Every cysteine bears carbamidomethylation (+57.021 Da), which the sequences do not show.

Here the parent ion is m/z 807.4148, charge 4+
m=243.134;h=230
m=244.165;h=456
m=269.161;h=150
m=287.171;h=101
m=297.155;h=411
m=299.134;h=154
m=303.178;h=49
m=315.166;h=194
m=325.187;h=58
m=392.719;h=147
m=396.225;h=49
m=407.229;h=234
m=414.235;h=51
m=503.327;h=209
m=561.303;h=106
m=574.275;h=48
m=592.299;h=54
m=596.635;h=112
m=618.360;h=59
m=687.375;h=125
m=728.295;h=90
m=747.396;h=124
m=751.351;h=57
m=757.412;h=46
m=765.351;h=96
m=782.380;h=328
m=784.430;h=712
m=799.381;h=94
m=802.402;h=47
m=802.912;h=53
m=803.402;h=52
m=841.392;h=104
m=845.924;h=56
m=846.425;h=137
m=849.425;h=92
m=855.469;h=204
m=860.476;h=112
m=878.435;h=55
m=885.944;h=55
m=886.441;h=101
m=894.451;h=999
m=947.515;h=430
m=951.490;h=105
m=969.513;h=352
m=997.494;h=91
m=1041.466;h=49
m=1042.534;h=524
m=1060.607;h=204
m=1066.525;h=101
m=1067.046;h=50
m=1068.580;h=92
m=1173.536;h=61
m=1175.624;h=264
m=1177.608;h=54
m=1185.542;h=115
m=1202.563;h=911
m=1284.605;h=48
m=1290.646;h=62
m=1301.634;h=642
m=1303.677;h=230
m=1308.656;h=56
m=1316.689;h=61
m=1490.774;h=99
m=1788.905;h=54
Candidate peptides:
- LESYVKEVFGSSLPSNWQDISLEDSRLK, probability 99%
Modified residues: none; Molecular formula: C144H224N36O48; Calculated mass: 3225.6194 Da; Intensity explained: 34%; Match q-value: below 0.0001; Protein match: Large ribosomal subunit protein mL50 (MRPL50, Q8N5N7)
Assigned peaks: 894.45: y15^2+, 947.52: y8, 1175.62: y10, 1303.68: y11, 243.13: b2, 503.33: y4, 1060.61: y9, 299.13: int(PSN), 747.40: y6, 596.64: y15^3+, 860.48: y7, 1066.53: y19^2+, 886.44: y15-NH3^2+ 13C, 849.43: b7, 728.30: int(PSNWQD), 618.36: y5, 1308.66: b12-H2O, 845.92: y14^2+, 885.94: y15-NH3^2+, 592.30: b5, 802.91: parent-H2O^4+, 803.40: b15-H2O^2+, 802.40: y13^2+

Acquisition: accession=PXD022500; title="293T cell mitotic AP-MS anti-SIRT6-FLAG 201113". Organism(s): Homo sapiens. Recorded for this sample: strain: HEK293T; material: cells; treatment: paclitaxel (mitotic arrest); time: mitosis; medium: DMEM with 10% fetal bovine serum; extract: anti-FLAG immunoprecipitation, in-gel digest. Digestion of the proteins employed trypsin. MS/MS on Q Exactive HF, fragmentation by HCD.